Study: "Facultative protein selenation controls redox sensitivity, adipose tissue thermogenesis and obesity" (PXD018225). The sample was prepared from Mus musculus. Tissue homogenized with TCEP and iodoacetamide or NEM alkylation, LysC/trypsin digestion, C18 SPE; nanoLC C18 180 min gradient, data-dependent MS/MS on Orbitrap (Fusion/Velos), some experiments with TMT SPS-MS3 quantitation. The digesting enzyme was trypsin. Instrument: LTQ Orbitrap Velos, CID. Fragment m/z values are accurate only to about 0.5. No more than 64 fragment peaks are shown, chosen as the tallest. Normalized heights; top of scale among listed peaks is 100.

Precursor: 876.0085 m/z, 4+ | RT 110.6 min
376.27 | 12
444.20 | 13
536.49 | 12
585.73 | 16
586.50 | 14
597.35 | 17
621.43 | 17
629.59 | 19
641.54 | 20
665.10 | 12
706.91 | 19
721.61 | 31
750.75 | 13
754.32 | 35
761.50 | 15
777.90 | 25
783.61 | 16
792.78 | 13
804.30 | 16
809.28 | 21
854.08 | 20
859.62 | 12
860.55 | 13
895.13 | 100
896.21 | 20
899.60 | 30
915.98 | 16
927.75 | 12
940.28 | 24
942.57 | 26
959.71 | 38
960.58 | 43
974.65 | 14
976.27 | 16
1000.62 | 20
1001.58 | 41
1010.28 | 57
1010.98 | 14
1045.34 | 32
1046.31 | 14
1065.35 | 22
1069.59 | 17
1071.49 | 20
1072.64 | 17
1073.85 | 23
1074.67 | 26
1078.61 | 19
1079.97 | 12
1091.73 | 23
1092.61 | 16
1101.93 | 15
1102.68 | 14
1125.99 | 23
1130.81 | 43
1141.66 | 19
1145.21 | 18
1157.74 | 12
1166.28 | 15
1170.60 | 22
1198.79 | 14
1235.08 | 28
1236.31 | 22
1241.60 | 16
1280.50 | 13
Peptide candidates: {"(tmt)-LLLANGMEVALQTEPHLLAGTVNPTVGK(tmt)R": 0.99}
Mods: a TMT 6/10/11-plex tag on the N-terminus and a TMT 6/10/11-plex tag on K28; Formula: C150[13C]8H268N40[15N]2O44S; Error: +2.7 ppm; Cleavages seen: 11 of 28; Taxon: Mus musculus; Order taken from the database: L1-M7, L11-Q12, P15-L17, G20-V22, N23-R29
Interpreted peaks:
1000.62: y7
629.59: y10^2+
665.10: y11^2+
721.61: y12^2+
895.13: y15^2+
959.71: y16^2+
1010.28: y17^2+
1130.81: y19^2+
1166.28: y20^2+
1280.50: y22^2+
854.08: y22^3+
942.57: b7
1071.49: b8
1170.60: b9
1241.60: b10
754.32: y19^3+ or b5
777.90: y13^2+ or y20^3+